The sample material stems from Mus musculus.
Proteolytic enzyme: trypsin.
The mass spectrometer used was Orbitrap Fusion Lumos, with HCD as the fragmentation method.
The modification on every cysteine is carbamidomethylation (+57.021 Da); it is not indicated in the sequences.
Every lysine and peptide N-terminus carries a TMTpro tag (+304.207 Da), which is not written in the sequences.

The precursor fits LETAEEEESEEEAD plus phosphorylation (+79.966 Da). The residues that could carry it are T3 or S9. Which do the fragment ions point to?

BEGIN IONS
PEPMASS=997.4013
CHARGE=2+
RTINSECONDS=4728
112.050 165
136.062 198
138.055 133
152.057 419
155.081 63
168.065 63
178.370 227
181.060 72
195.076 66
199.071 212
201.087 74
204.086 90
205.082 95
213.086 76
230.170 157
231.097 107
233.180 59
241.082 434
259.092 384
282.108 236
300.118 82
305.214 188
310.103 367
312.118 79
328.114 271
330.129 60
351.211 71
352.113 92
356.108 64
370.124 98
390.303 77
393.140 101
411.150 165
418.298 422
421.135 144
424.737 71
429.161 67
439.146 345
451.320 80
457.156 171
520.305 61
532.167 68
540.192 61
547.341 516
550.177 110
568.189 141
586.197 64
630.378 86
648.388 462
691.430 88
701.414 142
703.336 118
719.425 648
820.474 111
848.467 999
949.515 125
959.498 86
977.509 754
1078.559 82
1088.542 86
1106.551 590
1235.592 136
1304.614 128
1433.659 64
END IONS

There is a fit between b4+ at 719.425, b5+ at 848.467 and b6+ at 977.509 and S9, and none between b4+ at 719.425, b5+ at 848.467 and b6+ at 977.509 and T3. LETAEEEES[Phospho]EEEAD, modified at S9.

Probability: 0.99
Ion assignments:
ion	m/z
int. AE	201.087
y2+	205.082
int. ET-H2O	213.086
int. ET	231.097
int. EE-H2O	241.082
int. EE	259.092
tag ion	305.214
int. AEE-H2O	312.118
int. AEE	330.129
a1+	390.303
b1+	418.298
b2+	547.341
b3-H2O+	630.378
b3+	648.388
a4+	691.430
b4-H2O+	701.414
b4+	719.425
a5+	820.474
b5+	848.467
a6+	949.515
b6-H2O+	959.498
b6+	977.509
a7+	1078.559
b7-H2O+	1088.542
b7+	1106.551
b8+	1235.592
b9-H3PO4+	1304.614
b10-H3PO4+	1433.659